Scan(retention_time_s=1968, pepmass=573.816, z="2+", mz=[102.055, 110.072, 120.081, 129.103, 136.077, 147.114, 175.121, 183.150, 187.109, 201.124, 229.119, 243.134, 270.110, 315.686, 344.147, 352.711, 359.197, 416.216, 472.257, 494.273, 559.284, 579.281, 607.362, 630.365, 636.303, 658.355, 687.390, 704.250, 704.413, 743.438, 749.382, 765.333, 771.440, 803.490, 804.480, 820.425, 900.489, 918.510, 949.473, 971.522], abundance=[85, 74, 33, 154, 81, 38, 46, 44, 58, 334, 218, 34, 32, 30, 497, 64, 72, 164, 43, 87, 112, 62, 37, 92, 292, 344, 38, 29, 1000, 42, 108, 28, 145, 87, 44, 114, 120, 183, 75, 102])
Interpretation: DLDVPIFATR (99%)
PTMs: none | Formula: C52H83N13O16 | Calculated monoisotopic mass: 1145.6081 Da | Share of listed intensity explained: 52% | Bond coverage: 6 of 9 | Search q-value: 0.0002 | Order not shown by the fragments: D1-L2, F7-T9
Assignments: 175.121 y1+ +R, 494.273 y4+ +FAT, 607.362 y5+ +I, 704.413 y6+ +P, 352.711 y6++, 803.490 y7+ +V, 918.510 y8+ +D, 229.119 b2+ +DL, 344.147 b3+ +D, 687.390 y6-NH3+, 900.489 y8-H2O+, 201.124 a2+, 120.081 Imm-F
Probable second peptide in the scan: SRLDSVIEALGYGPDK, 3+, precursor 573.97. Ions: 147.114 y1+, 359.197 y3+, 416.216 y4+, 472.257 b4+, 559.284 b5+, 579.281 y5+, 636.303 y6+, 658.355 b6+, 749.382 y7+, 771.440 b7+, 820.425 y8+, 949.473 y9+, 971.522 b9+

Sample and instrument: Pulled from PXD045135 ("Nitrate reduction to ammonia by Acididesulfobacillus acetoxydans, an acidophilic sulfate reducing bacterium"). In terms of species, the sample is from Acididesulfobacillus acetoxydans. Proteins were subjected to digestion with trypsin. Instrument: Orbitrap Exploris 480 (fragmentation by HCD).